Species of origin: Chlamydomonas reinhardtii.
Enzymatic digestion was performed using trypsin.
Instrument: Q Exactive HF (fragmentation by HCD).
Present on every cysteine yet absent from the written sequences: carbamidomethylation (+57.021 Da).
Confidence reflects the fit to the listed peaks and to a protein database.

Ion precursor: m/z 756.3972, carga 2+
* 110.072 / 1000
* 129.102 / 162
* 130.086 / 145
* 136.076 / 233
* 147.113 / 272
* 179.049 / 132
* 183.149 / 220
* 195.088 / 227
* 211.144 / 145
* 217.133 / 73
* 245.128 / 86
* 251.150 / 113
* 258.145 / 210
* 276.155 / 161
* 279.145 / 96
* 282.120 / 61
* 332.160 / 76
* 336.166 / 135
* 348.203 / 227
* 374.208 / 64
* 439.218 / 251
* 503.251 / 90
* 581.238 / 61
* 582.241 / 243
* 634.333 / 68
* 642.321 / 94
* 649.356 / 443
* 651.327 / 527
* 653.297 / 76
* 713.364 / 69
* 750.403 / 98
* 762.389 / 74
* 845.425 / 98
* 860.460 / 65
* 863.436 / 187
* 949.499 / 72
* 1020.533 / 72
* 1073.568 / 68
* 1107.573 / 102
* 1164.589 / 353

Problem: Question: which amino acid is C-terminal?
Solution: Lysine [K].

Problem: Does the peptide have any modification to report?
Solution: The answer is no.

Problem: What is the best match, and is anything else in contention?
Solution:
1. PLHGSAAQTPLYEK (99%)

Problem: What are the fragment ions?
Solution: H immonium = 110.07 | y1-H2O = 129.10 | y1-NH3 = 130.09 | Y immonium = 136.08 | y1 = 147.11 | a2 = 183.15 | int. HG = 195.09 | b2 = 211.14 | int. LH = 251.15 | y2-H2O = 258.15 | y2 = 276.16 | int. HGS = 282.12 | b3 = 348.20 | int. PLY = 374.21 | y3 = 439.22 | int. PLYE = 503.25 | b7 = 634.33 | y12-H2O²⁺ = 642.32 | y5 = 649.36 | y12²⁺ = 651.33 | y6 = 750.40 | b8 = 762.39 | b9-H2O = 845.43 | b9 = 863.44 | y8 = 949.50 | y9 = 1020.53 | b11 = 1073.57 | y10 = 1107.57 | y11 = 1164.59

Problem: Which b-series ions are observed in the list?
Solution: b2, b3, b7, b8, b9 and b11.

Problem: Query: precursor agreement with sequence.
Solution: The m/z should be 756.3963 in theory, so the error is +1.2 ppm.

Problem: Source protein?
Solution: Uncharacterized protein (CHLRE_12g495550v5, A8JDM3), residues 10 to 23.

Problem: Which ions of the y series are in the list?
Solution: y1, y2, y3, y5, y6, y8, y9, y10, y11 and y12.